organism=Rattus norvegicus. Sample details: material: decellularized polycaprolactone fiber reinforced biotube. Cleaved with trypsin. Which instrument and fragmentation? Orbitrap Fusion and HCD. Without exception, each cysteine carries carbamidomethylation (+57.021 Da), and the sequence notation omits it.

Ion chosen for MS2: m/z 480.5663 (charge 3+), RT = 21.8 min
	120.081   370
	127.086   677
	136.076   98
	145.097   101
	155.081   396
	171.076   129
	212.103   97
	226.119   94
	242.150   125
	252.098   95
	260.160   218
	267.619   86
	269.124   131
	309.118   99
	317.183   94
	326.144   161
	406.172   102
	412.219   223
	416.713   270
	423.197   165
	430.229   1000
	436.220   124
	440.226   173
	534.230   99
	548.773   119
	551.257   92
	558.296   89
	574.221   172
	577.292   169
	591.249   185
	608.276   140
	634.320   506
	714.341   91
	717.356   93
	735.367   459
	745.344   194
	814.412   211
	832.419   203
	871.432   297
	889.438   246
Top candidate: GPNGPQGPTGFP(ox)GP(ox)K [0.75]; else another sequence or form [0.25]
Ions assigned:
immonium F: 120.081
a2: 127.086
b2: 155.081
internal P(ox)G: 171.076
internal PN: 212.103
internal PQ: 226.119
y2-18: 242.150
b3-17: 252.098
y2: 260.160
b3: 269.124
b4-17: 309.118
y3: 317.183
b4: 326.144
b5-17: 406.172
y4-18: 412.219
y8^2+: 416.713
b5: 423.197
y4: 430.229
y9-18^2+: 436.220
b6-17: 534.230
y11-18^2+: 548.773
b6: 551.257
y5: 577.292
b7-17: 591.249
b7: 608.276
y6: 634.320
y7-18: 717.356
y7: 735.367
y8-18: 814.412
y8: 832.419
y9-18: 871.432
y9: 889.438